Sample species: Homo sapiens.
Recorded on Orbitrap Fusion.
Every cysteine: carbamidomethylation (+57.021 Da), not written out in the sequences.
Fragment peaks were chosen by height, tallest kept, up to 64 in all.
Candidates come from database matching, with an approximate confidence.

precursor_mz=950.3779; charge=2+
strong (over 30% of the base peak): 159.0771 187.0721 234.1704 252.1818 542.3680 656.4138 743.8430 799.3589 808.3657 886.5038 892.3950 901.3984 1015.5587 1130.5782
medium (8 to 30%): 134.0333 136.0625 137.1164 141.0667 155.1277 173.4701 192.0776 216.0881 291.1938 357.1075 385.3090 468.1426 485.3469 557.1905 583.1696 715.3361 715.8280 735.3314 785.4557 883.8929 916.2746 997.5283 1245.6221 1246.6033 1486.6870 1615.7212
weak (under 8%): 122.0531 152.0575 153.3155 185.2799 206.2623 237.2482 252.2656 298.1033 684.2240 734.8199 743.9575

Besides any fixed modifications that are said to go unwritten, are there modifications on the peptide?
Yes. To report: phosphorylation on S5, a heavy SILAC label on K15 and a heavy SILAC label on K17.

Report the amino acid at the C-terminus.
K (lysine).

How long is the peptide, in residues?
Length: 17 residues.

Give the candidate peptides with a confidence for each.
GEEGS(ph)DDDETENGPK(+8)PK(+8)
Conf.: 99%

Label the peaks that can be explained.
{"prec-H3PO4^2": 901.3984, "y2": 252.1818, "y14-H3PO4^2": 743.8430, "b2": 187.0721, "y15-H3PO4^2": 808.3657, "y8": 886.5038, "y2-H2O": 234.1704, "y5": 542.3680, "y6": 656.4138, "y9": 1015.5587, "y10": 1130.5782, "a2": 159.0771, "y13-H3PO4^2": 715.3361, "y7": 785.4557, "y9-H2O": 997.5283, "y14-H3PO4": 1486.6870, "y4": 485.3469, "y1-H2O": 137.1164, "y15-H3PO4": 1615.7212, "y13-H3PO4^2 iso1": 715.8280, "internal-GPK(+8)": 291.1938, "b6-H3PO4": 557.1905, "y1": 155.1277, "b3-H2O": 298.1033}

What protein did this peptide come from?
RNA polymerase-associated protein CTR9 homolog (CTR9, Q6PD62), residues 966 to 982.

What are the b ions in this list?
b2.